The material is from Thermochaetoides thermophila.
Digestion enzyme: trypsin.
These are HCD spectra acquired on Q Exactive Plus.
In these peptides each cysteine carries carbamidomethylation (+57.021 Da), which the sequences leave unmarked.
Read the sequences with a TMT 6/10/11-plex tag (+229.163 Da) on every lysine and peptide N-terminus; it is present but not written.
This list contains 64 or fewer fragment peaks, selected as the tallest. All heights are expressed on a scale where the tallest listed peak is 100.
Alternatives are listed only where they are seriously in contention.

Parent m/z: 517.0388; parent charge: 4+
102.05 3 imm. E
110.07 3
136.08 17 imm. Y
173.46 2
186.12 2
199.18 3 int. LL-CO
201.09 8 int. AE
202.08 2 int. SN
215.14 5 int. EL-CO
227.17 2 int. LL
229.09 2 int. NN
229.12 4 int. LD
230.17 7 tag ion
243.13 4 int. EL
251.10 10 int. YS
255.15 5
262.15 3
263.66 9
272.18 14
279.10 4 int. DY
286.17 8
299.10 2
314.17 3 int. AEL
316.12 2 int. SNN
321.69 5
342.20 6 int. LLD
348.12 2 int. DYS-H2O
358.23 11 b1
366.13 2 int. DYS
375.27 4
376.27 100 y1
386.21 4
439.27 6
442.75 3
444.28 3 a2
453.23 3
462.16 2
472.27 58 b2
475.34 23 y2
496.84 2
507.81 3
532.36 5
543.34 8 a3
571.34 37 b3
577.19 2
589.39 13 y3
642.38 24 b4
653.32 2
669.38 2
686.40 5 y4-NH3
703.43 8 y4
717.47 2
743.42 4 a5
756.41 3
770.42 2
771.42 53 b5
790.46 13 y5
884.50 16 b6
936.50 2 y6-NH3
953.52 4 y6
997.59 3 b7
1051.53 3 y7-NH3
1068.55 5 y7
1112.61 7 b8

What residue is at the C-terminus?
Residue: lysine (K).

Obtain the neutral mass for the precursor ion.
2064.126 Da = 4 × (m/z − 1.00728).

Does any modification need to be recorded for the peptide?
None to report.

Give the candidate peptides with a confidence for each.
QNVAELLDYSNNVK
How sure: very high